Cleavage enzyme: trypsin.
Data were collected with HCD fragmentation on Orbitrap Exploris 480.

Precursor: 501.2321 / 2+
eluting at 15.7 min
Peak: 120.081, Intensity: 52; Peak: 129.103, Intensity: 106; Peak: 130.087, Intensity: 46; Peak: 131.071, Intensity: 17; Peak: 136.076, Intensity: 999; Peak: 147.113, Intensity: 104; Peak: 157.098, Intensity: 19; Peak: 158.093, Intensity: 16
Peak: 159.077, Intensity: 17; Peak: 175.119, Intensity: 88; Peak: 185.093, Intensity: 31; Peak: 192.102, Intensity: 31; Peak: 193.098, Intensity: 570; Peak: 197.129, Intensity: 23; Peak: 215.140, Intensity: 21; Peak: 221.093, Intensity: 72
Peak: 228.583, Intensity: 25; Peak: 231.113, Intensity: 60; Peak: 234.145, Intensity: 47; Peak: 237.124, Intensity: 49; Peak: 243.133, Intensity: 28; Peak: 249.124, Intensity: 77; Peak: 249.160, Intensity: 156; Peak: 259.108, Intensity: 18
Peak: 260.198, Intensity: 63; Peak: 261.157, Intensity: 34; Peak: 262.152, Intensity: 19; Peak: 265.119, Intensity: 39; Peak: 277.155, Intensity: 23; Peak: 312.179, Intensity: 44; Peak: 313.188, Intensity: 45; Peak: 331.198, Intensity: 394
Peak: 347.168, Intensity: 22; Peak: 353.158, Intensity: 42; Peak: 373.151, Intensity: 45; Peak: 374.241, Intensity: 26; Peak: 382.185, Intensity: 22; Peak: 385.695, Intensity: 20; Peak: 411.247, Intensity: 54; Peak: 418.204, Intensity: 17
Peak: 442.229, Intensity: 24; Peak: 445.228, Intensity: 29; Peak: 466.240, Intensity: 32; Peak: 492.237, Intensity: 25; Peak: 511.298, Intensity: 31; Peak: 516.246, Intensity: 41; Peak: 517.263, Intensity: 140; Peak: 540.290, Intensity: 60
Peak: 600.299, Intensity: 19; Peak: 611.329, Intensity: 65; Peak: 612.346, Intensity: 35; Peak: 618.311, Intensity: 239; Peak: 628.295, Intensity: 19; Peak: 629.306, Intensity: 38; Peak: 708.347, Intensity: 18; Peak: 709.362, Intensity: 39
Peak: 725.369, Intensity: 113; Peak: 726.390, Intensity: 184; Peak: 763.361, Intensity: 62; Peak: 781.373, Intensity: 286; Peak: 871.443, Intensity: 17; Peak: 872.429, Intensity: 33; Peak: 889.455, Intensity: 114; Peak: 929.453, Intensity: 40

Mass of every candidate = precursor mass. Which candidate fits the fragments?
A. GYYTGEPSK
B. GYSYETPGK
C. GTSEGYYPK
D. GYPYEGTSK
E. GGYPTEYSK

GYYTGEPSK, option A.

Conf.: 99%
Fragment matches: 129.103 [y_1-H2O], 130.087 [y_1-NH3], 136.076 [imm Y], 147.113 [y_1], 157.098 [internal-PS-CO], 159.077 [internal-TG], 185.093 [internal-PS], 193.098 [a_2], 221.093 [b_2], 234.145 [y_2], 237.124 [internal-YT-CO], 265.119 [internal-YT], 313.188 [y_3-H2O], 331.198 [y_3], 382.185 [y_7-H2O++], 442.229 [y_4-H2O], 517.263 [y_5], 600.299 [y_6-H2O], 618.311 [y_6], 763.361 [y_7-H2O], 781.373 [y_7]